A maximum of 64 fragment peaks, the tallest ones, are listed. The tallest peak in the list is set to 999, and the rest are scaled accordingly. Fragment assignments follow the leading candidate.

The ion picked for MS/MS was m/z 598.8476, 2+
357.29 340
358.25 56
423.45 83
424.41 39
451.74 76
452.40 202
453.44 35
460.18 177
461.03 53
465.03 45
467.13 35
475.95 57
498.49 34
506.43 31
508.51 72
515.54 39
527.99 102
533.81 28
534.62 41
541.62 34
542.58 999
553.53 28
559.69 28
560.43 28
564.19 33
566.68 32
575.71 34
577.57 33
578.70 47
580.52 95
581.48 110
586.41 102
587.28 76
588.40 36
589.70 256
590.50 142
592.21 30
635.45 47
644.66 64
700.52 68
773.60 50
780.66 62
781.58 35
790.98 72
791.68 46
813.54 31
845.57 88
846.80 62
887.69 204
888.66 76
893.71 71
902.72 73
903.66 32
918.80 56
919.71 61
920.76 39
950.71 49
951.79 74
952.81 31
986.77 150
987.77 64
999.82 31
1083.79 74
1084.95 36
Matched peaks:
  515.54 y5
  644.66 y6
  773.60 y7
  887.69 y8
  986.77 y9
  1083.79 y10
  542.58 y10++
  553.53 b5
  951.79 b9
  498.49 y5-NH3
  888.66 y8 isotope
  952.81 b9 isotope
  987.77 y9 isotope
  1084.95 y10 isotope
Candidate: IPVNEEGLVVK
Conf.: firm
Mods: none; Calculated mass: 1195.6812 Da; Precursor error: -0.5 ppm; Share of listed intensity explained: 35%; Stretches of unproven order: G7-V9, V10-K11

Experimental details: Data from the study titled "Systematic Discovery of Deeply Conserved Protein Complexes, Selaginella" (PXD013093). Taxonomy: Selaginella moellendorffii. Recorded for this sample: run type: fraction series; material: green tissue; extract: native protein extract, size exclusion chromatography; fraction: SEC fraction 20. Digestion enzyme: trypsin. The instrument was Orbitrap Fusion Lumos. Fragment masses are of low resolution, good to about 0.5 m/z.